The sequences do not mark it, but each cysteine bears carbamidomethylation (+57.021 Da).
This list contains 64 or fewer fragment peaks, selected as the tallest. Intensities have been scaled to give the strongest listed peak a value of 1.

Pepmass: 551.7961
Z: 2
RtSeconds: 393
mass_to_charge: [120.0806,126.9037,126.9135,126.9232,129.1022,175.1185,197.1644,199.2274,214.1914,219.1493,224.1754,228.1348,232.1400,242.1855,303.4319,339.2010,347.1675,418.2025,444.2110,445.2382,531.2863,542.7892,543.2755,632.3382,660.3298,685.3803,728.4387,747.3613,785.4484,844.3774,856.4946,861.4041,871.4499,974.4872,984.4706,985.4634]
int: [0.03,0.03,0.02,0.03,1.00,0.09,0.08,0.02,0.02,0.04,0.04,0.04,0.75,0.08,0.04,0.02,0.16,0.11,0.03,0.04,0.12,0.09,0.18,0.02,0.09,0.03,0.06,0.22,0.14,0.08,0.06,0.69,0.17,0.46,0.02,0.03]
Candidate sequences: {"KLNSELAN[Deamidated]GR": 0.50, "KLNSEIAN[Deamidated]GR": 0.50}
Annotation for the first candidate: 175.12 -> y1 | 214.19 -> a2 | 224.18 -> b2-H2O | 228.13 -> internal-LN | 232.14 -> y2 | 242.19 -> b2 | 339.20 -> b3-NH3 | 347.17 -> y3 | 418.20 -> y4 | 444.21 -> internal-LNSE | 531.29 -> y5 | 542.79 -> p-H2O^2 | 660.33 -> y6 | 685.38 -> b6 | 747.36 -> y7 | 844.38 -> y8-NH3 | 861.40 -> y8 | 871.45 -> b8 | 974.49 -> y9

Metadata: Proteins were digested with trypsin. Precursors were fragmented using HCD.